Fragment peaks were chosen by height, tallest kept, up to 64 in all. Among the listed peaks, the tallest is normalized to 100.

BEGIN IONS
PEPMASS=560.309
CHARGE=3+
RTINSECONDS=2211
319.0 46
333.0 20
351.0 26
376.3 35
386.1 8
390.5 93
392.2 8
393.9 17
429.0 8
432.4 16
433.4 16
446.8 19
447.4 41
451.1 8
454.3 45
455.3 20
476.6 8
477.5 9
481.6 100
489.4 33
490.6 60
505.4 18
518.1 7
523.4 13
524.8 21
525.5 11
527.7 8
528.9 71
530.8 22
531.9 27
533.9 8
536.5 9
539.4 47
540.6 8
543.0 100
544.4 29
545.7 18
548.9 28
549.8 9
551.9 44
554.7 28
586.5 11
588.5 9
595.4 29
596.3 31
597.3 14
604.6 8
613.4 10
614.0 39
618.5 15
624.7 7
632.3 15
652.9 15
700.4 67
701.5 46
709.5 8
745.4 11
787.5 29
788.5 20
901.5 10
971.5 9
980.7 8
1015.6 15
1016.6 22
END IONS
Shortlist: {"(tmt)-SHPLDLSPNVQSR": "98%"}
Molecular formula: C69[13C]4H120N21[15N]O23; Calculated monoisotopic mass: 1677.9001 Da; Share of listed intensity explained: 30%; Bonds covered: 7 of 12; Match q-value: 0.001; From protein: Arf-GAP with SH3 domain, ANK repeat and PH domain-containing protein 1 (ASAP1, Q9ULH1); Position in protein: 1021-1033; Organism: Homo sapiens; Observed mass: 1677.905 Da
Fragment ions: 489.4 [y4+]; 700.4 [y6+ +PN]; 351.0 [y6++]; 787.5 [y7+ +S]; 451.1 [y8++ +L]; 1015.6 [y9+ +D]; 613.4 [y11++ +PL]; 454.3 [b2+ +(tmt)-SH]; 333.0 [b4++ +PL]; 390.5 [b5++ +D]; 446.8 [b6++ +L]; 490.6 [b7++ +S]; 596.3 [b9++ +PN]; 709.5 [b11++ +VQ]; 386.1 [y7-NH3++]; 523.4 [a3+]

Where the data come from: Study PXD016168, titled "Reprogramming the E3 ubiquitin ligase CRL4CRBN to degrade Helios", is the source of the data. The biological material was derived from Homo sapiens. Experimental condition: run type: fraction series; strain: Jurkat; material: cells; health: T-cell acute lymphoblastic leukemia cell line; time: 4 hours; tmt channels: vehicle (DMSO) x3, ALV1 1 µM, ALV2 1 µM; fraction: 12. The digestion used trypsin. For these measurements the instrument was Orbitrap Fusion Lumos and fragmentation was done by CID. Expect fragment mass errors of up to 0.5 m/z.